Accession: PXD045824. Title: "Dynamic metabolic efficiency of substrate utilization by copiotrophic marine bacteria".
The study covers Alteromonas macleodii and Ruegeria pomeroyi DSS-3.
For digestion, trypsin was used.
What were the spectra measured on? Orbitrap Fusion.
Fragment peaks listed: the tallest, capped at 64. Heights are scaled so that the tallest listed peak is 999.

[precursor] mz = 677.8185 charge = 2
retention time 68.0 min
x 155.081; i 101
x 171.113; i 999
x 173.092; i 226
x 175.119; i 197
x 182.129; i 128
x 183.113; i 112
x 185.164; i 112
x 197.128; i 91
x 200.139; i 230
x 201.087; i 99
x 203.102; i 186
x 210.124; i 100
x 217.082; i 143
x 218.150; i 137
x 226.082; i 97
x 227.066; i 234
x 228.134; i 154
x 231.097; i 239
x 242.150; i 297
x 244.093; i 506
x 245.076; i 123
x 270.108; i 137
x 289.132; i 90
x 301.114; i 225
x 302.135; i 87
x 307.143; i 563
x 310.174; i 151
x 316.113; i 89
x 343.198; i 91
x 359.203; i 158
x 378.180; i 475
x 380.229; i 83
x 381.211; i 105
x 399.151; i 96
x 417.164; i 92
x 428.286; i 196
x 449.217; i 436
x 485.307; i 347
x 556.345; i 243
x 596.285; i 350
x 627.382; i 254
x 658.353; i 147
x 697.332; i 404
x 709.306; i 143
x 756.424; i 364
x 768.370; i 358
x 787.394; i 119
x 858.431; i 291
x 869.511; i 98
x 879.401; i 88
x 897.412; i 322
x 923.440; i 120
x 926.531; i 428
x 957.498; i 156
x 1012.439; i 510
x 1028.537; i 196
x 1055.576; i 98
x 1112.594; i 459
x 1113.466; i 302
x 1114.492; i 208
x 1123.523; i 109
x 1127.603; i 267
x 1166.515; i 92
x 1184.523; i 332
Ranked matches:
* GIATDEATFAAC[Carbamidomethyl]K: very strong
Modified residues: carbamidomethylation on C12 | Calculated monoisotopic mass: 1353.6235 Da | Precursor error: -0.8 ppm | Matched intensity: 39% | From protein: 3-hydroxybutyryl-CoA dehydrogenase (bhbD, Q5LVI4) | Position in protein: 156-168 | Species: Ruegeria pomeroyi | Neutral mass: 1353.622 Da | Residues whose order the peaks leave open: G1-I2, C12-K13
Fragment matches:
| m/z | ion |
|---|---|
| 307.143 | y2 |
| 378.180 | y3 |
| 449.217 | y4 |
| 596.285 | y5 |
| 697.332 | y6 |
| 768.370 | y7 |
| 897.412 | y8 |
| 1012.439 | y9 |
| 1184.523 | y11 |
| 171.113 | b2 |
| 242.150 | b3 |
| 343.198 | b4 |
| 289.132 | y2-18 |
| 879.401 | y8-18 |
| 1166.515 | y11-18 |
| 302.135 | internal EAT |
| 316.113 | internal DEA |
| 417.164 | internal ATDE |
Probable co-eluting peptide: DQGEGLEAAGPLAK, charge 2, m/z 678.34; its peaks: y2 218.150, b2 244.093, b3 301.114, y4 428.286, y5 485.307, y6 556.345, y7 627.382, y8 756.424, y9 869.511, y10 926.531, y11 1055.576, y12 1112.594